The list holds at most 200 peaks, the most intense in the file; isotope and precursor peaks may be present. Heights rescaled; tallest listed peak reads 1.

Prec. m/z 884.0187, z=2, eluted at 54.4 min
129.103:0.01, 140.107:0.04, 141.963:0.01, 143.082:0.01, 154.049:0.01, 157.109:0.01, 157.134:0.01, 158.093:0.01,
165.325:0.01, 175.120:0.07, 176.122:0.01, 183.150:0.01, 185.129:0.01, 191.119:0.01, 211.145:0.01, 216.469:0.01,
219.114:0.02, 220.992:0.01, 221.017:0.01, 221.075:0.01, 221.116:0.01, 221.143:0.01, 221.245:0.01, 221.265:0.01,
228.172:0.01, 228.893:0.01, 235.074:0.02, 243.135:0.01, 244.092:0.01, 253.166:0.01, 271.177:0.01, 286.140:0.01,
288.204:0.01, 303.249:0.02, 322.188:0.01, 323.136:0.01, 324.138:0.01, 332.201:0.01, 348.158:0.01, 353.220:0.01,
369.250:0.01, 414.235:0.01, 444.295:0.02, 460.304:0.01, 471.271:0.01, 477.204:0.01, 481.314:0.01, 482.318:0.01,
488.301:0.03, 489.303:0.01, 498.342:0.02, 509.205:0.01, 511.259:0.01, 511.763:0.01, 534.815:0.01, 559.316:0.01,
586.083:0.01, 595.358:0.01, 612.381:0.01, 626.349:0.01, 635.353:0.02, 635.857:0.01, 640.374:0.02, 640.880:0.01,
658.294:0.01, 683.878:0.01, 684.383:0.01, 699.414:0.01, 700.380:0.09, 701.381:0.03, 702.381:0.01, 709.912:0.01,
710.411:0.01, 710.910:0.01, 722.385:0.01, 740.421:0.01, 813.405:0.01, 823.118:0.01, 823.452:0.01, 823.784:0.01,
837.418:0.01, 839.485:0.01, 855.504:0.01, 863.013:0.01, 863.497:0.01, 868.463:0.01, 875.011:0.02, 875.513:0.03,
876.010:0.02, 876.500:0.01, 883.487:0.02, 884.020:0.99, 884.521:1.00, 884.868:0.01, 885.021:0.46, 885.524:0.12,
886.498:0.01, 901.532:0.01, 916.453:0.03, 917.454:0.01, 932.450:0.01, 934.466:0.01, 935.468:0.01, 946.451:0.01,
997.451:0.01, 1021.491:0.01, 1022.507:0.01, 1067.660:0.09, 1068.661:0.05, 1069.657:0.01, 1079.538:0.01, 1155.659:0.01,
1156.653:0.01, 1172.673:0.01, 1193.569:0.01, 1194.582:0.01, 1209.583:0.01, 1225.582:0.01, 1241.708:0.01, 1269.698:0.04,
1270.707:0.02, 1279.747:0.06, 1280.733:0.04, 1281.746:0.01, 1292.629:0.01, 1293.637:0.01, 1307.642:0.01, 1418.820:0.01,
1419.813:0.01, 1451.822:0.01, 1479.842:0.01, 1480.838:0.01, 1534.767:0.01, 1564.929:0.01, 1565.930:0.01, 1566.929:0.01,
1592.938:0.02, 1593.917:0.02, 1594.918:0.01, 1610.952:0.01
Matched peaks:
- y1 +R, 175.120
- y2 +I, 288.204
- y4 +PI, 498.342
- y5 +N, 612.381
- y6 +S, 699.414
- y8 +K[Propionyl]K[Propionyl], 1067.660
- y10 +PD, 1279.747
- y10(2+), 640.374
- b2 +FA, 219.114
- b3 +I, 332.201
- b4 +R, 488.301
- b6 +PD, 700.380
- b8(2+) +K[Propionyl]K[Propionyl], 534.815
- b9 +S, 1155.659
- b10 +N, 1269.698
- b10(2+), 635.353
- b11(2+) +P, 683.878
- b12 +I, 1479.842
- b12(2+), 740.421
- y1-H2O, 157.109
- y1-NH3, 158.093
- y2-NH3, 271.177
- y4-NH3, 481.314
- y5-NH3, 595.358
- y11-NH3, 1418.820
- y11-NH3(2+), 709.912
- b4-NH3, 471.271
- b10-H2O(2+), 626.349
- a2, 191.119
- a4, 460.304
- a10, 1241.708
- p-H2O(2+), 875.011
- p-NH3(2+), 875.513
- p(2+), 884.020
- internal AI-CO, 157.134
- internal PI-CO, 183.150
- internal AI, 185.129
- internal PI, 211.145
- internal K[Propionyl]K[Propionyl], 369.250
- y1 iso1, 176.122
- y4-NH3 iso1, 482.318
- b4 iso1, 489.303
- b10(2+) iso1, 635.857
- y10(2+) iso1, 640.880
- b11(2+) iso1, 684.383
- b6 iso1, 701.381
- b6 iso2, 702.381
- y11-NH3(2+) iso1, 710.411
- y11-NH3(2+) iso2, 710.910
- p-NH3(2+) iso1, 876.010
- p(2+) iso1, 884.521
- p(2+) iso2, 885.021
- p(2+) iso3, 885.524
- y8 iso1, 1068.661
- y8 iso2, 1069.657
- b9 iso1, 1156.653
- b10 iso1, 1270.707
- y11-NH3 iso1, 1419.813
- b12 iso1, 1480.838
Leading candidate: FAIRPDK[Propionyl]K[Propionyl]SNPIIR, 90%
Mods: propionylation on K7 and propionylation on K8 | Formula: C81H135N23O21 | Calculated mass: 1766.0203 Da | Precursor error: +1.4 ppm | Intensity explained: 83% | Protein match: NADH-cytochrome b5 reductase 3 (CYB5R3, P00387) | Measured neutral mass: 1766.023 Da

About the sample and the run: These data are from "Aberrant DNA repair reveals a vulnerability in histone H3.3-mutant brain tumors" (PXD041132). The material is from Homo sapiens. The sample: strain: U2OS; material: cells (histone gel bands from total extract). Digestion of the proteins employed trypsin. The fragmentation method was HCD, and the measurements were made on Q Exactive HF.